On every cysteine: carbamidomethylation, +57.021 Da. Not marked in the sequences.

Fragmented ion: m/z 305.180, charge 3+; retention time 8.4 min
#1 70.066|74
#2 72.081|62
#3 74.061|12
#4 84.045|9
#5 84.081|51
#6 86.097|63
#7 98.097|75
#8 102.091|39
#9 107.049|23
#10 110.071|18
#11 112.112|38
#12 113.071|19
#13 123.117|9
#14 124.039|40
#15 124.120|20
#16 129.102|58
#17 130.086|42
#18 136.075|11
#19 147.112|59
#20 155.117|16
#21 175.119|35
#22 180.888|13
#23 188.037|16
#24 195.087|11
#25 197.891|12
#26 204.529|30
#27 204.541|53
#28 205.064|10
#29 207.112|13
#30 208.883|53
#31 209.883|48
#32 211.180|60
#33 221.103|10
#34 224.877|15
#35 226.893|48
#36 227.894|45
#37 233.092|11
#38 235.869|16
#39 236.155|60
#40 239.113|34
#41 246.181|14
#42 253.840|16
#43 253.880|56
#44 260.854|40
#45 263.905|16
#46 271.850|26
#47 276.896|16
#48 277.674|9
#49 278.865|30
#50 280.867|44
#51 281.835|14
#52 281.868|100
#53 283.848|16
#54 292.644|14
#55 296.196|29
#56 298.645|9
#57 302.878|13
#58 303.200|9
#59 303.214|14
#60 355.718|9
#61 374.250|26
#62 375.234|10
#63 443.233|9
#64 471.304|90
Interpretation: (+26)-LVGM(ox)PAKR
Match confidence: probable, 90%
Modifications: an acetaldehyde adduct on the N-terminus and oxidation on M4 | Calculated mass: 912.5215 Da | Explained intensity: 32% | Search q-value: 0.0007
Fragment assignments: 175.119 -> y1, 303.214 -> y2, 374.250 -> y3, 471.304 -> y4, 236.155 -> y4^2, 296.196 -> b3, 443.233 -> b4, 112.112 -> a1, 211.180 -> a2, 283.848 -> parent-CH4SO^3, 70.066 -> Imm-P, 72.081 -> Imm-V, 84.081 -> Imm-K-NH3, 86.097 -> Imm-L/I

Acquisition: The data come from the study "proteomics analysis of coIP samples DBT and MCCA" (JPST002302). Sample from Mus musculus. Co-immunoprecipitation proteomics from mouse hearts to examine interaction partners of BCKDH complex component DBT and of MCCA in wild type versus mitolnc-deficient mice. Specific antibody pull-downs are compared with IgG control pull-downs, with three biological replicates per group, each analysed as several runs. Sample details: genotype: wild type; treatment: IgG control pull-down. Cleavage enzyme: trypsin. Recorded with HCD fragmentation (instrument: Q Exactive).